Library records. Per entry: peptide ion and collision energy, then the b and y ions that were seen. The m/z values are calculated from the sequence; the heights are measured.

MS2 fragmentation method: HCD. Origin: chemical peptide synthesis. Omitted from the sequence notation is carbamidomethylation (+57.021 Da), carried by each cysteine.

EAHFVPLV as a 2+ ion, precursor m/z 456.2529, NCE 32
118.086[500] y1
231.170[90] y2
292.645[20] b5 2+
328.223[110] y3
338.146[400] b3
341.171[90] b6 2+
485.214[600] b4
584.283[1000] b5
681.336[190] b6
794.420[100] b7

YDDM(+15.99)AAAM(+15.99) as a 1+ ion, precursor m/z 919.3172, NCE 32
166.053[750] y1
237.090[660] y2
279.098[150] b2
308.127[330] y3
379.165[270] y4
394.124[1000] b3
541.160[520] b4
612.197[590] b5
683.234[430] b6

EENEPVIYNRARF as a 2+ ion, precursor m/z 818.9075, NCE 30
259.092[123] b2
322.187[35] y2
373.135[123] b3
393.224[70] y3
502.178[140] b4
568.322[1000] y9 2+
632.844[88] y10 2+
663.369[35] y5
689.865[386] y11 2+
698.299[35] b6
736.368[386] b12 2+
754.386[404] y12 2+
811.383[211] b7
826.432[35] y6
939.516[35] y7
1135.637[105] y9

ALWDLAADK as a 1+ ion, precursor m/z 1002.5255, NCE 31
185.128[300] b2
262.140[210] y2
333.177[420] y3
404.214[730] y4
486.235[1000] b4
517.298[590] y5
599.319[350] b5
632.325[410] y6
670.356[410] b6
741.393[140] b7
818.404[370] y7